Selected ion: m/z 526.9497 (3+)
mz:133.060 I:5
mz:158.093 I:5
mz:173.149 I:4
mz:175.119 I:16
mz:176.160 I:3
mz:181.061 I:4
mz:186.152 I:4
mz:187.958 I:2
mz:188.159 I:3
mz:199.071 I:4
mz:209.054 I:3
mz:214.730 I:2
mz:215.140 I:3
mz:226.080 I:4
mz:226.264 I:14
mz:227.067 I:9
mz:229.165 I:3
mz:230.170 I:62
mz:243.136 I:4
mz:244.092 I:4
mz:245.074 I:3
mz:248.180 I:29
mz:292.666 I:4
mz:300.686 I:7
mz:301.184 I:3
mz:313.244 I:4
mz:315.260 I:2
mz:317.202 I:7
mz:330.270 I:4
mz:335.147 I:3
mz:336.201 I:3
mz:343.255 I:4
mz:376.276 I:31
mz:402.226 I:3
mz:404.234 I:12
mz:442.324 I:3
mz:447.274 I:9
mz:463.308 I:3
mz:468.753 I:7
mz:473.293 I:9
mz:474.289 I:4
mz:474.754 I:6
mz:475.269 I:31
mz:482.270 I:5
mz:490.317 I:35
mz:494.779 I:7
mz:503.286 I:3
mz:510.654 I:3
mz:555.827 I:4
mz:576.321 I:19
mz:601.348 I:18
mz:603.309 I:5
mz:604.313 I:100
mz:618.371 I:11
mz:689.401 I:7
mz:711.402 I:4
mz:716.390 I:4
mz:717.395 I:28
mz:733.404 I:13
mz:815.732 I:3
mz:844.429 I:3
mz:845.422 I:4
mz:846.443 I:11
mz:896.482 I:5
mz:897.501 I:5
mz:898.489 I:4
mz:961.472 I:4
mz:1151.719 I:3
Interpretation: [TMT6plex]-SSAELEDQNK[TMT6plex]
Estimated probability: 99%
Other contenders: n/a
Calculated mass: 1577.8303 Da
Error: -1.9 ppm
Share of listed intensity explained: 67%
Backbone bonds with an ion: 9 of 9
Organism: Homo sapiens
Neutral mass: 1577.827 Da
What each peak is: {"EL-CO internal": 215.140, "ED-H2O internal": 227.067, "whole tag": 230.170, "EL internal": 243.136, "DQ internal": 244.092, "ED internal": 245.074, "y3-NH3++": 301.184, "b1": 317.202, "y1": 376.276, "b2": 404.234, "a3": 447.274, "y2-NH3": 473.293, "b3": 475.269, "y2": 490.317, "a4": 576.321, "y3-NH3": 601.348, "b4": 604.313, "y3": 618.371, "a5": 689.401, "b5": 717.395, "y4": 733.404, "y5-H2O": 844.429, "y5-NH3": 845.422, "b6": 846.443, "b7": 961.472}

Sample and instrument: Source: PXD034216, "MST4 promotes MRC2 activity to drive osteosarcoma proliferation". Sample origin: Homo sapiens. Sample details: strain: SaOS-2; material: osteosarcoma cells; tmt mix: MST4 overexpression and empty vector control, three replicates each. The protease used was trypsin. Instrument: Orbitrap Fusion, HCD.